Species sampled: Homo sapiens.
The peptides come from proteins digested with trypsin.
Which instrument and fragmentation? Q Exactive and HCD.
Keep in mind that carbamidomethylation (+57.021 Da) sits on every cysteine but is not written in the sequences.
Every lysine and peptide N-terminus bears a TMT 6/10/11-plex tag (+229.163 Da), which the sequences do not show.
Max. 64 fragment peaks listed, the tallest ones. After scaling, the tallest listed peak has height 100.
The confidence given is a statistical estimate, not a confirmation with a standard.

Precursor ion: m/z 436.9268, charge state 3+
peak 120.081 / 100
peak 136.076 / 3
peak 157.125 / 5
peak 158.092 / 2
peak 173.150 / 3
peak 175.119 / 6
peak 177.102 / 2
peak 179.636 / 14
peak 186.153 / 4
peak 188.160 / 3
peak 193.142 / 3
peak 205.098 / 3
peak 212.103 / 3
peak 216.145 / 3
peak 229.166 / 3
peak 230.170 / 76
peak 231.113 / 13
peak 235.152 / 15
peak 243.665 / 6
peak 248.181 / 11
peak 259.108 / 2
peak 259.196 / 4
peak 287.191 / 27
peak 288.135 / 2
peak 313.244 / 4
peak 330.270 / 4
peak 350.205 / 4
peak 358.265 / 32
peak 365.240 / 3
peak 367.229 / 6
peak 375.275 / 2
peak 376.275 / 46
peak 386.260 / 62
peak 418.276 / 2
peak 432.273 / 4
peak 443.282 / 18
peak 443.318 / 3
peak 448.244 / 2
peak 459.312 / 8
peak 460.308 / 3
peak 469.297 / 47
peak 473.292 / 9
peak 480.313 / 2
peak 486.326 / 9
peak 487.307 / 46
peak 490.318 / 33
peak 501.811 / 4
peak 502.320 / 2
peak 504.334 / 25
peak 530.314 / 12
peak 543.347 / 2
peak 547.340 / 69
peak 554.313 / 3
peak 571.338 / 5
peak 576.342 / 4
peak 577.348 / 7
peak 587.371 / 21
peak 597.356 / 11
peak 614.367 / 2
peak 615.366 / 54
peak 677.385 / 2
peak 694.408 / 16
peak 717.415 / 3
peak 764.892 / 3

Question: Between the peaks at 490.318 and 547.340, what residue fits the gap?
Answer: A gap of 57.022 fits glycine (G), residue mass 57.021.

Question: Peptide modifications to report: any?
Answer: None to report.

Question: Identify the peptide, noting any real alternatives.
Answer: GVTQFGNK (99%)

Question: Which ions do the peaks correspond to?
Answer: 120.081 imm. F | 230.170 tag ion | 547.340 y3 | 386.260 b2 | 615.366 b4 | 469.297 b3-H2O | 376.275 y1 | 487.307 b3 | 490.318 y2 | 358.265 a2 | 287.191 b1 | 587.371 a4 | 694.408 y4 | 530.314 y3-NH3 | 597.356 b4-H2O | 473.292 y2-NH3 | 459.312 a3 | 259.196 a1 | 205.098 internal FG | 677.385 y4-NH3 | 177.102 internal FG-CO

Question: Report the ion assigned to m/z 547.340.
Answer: mz=547.340; ion=y3; description=the last 3 residues (GNK), charge 1+

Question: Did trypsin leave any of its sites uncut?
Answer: It has none.

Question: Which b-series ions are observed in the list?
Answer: b1, b2, b3 and b4.

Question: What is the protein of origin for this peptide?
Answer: Cleavage and polyadenylation specificity factor subunit 5 (NUDT21, O43809), residues 16 to 23.